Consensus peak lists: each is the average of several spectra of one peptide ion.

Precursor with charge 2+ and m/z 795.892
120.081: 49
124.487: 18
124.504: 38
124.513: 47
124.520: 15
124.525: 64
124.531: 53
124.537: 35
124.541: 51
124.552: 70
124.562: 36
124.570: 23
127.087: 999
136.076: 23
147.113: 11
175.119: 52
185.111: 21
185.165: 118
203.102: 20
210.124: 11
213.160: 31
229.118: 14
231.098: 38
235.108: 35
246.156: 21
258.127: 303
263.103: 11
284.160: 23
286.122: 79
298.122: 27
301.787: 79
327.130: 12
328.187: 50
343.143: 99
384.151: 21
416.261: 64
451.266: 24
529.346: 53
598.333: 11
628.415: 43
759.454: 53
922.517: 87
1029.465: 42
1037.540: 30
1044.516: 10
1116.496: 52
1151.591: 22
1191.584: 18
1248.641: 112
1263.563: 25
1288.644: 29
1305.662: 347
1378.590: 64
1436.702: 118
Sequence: [+57.0215]-PMGPNDYMVIGLAR
Estimated confidence: 0.65
Other candidates: PM[+57.0215]GPNDYMVIGLAR (0.35)
The fragments leave the site open.
Assignments (first sequence):
127.09 → a1
136.08 → imm(Y)
175.12 → y1
185.17 → int VI-CO
213.16 → int VI
246.16 → y2
258.13 → a2
286.12 → b2
327.13 → int PND
343.14 → b3
384.15 → int GPND
416.26 → y4
529.35 → y5
628.42 → y6
759.45 → y7
922.52 → y8
1037.54 → y9
1151.59 → y10
1248.64 → y11
1288.64 → y12-NH3
1305.66 → y12
1436.70 → y13

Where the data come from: Species: Escherichia coli. The data were collected using HCD fragmentation.